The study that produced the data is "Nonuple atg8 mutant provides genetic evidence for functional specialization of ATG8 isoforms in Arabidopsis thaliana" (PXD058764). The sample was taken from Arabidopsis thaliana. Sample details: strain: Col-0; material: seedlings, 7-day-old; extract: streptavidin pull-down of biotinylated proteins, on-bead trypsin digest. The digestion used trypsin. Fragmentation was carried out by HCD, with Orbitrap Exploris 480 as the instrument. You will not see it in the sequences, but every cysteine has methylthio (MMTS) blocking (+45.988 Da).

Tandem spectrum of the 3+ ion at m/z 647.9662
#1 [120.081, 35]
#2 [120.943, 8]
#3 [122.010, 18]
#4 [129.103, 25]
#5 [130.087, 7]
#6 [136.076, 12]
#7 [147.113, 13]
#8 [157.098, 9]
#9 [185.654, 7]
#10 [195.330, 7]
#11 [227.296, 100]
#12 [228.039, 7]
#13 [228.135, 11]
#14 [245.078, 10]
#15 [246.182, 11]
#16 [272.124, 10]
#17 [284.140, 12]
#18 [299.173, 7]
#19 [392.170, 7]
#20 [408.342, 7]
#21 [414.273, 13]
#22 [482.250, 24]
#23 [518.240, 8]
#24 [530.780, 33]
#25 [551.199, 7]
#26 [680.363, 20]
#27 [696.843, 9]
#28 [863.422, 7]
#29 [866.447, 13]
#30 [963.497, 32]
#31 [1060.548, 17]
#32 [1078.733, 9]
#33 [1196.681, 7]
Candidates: {"INAAEFSCPPWFSAEVK": "99%"}
Modified residues: only the fixed ones
Precursor error: -1.7 ppm
Matched intensity: 53%
Cleavages seen: 8 of 16
Labelled peaks:
#1 [120.081, 35] Imm-F
#2 [120.943, 8] ?
#3 [122.010, 18] ?
#4 [129.103, 25] y1-H2O
#5 [130.087, 7] y1-NH3
#6 [136.076, 12] ?
#7 [147.113, 13] y1
#8 [157.098, 9] ?
#9 [185.654, 7] ?
#10 [195.330, 7] ?
#11 [227.296, 100] ?
#12 [228.039, 7] ?
#13 [228.135, 11] b2
#14 [245.078, 10] ?
#15 [246.182, 11] y2
#16 [272.124, 10] AAE internal
#17 [284.140, 12] PW internal
#18 [299.173, 7] b3
#19 [392.170, 7] ?
#20 [408.342, 7] ?
#21 [414.273, 13] ?
#22 [482.250, 24] y8++
#23 [518.240, 8] PWFS internal
#24 [530.780, 33] y9++
#25 [551.199, 7] ?
#26 [680.363, 20] y6
#27 [696.843, 9] ?
#28 [863.422, 7] ?
#29 [866.447, 13] y7
#30 [963.497, 32] y8
#31 [1060.548, 17] y9
#32 [1078.733, 9] ?
#33 [1196.681, 7] ?